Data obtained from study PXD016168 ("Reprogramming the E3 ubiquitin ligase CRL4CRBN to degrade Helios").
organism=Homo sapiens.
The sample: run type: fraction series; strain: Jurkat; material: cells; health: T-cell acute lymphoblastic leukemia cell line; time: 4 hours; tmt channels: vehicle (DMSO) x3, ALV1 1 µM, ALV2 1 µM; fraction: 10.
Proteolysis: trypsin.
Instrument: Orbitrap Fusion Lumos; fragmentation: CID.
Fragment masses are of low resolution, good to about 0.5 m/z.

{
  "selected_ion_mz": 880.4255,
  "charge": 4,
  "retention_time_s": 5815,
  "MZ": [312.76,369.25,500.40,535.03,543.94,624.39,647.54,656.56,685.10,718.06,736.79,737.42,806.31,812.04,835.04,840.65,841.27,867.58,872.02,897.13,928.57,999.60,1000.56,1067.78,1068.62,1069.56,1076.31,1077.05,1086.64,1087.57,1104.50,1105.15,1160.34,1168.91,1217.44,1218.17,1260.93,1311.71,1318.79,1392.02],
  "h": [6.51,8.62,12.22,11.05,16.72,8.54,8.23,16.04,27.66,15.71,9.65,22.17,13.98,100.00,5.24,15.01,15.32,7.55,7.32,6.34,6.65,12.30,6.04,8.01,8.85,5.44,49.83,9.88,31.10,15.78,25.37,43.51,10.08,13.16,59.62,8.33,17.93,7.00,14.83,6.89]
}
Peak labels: y23 2+ (1217.44) | y20 2+ (1076.31) | b7 (1086.64) | b10 2+ (685.10) | y21 2+ (1104.50) | b4 (737.42) | y24 2+ (1260.93) | b7 2+ (543.94) | b9 2+ (656.56) | b7 isotope (1087.57) | y20 3+ (718.06) | y22 2+ (1168.91) | b6 (999.60) | b6 2+ (500.40) | y21 3+ (736.79) | b7-H2O (1068.62) | b4 2+ (369.25) | b3 (624.39) | y18 3+ or b9-H2O 2+ (647.54) | b5-NH3 (867.58) | b9 (1311.71) | y26 2+ (1392.02) | y26 3+ (928.57) | b3 2+ (312.76) | y17 2+ (897.13) | b6 isotope (1000.56)
Matches:
- [TMT6plex]-HEQIFDSPQGPNFNGPHGPGNQSFSNPLNR - fairly high, 90%
Modified residues: a TMT 6/10/11-plex tag on the N-terminus | Mass error: +0.4 ppm | Bond coverage: 8 of 29 | Protein: Pre-mRNA cleavage complex 2 protein Pcf11 (PCF11, O94913) | Protein's organism: Homo sapiens | Observed mass: 3517.673 Da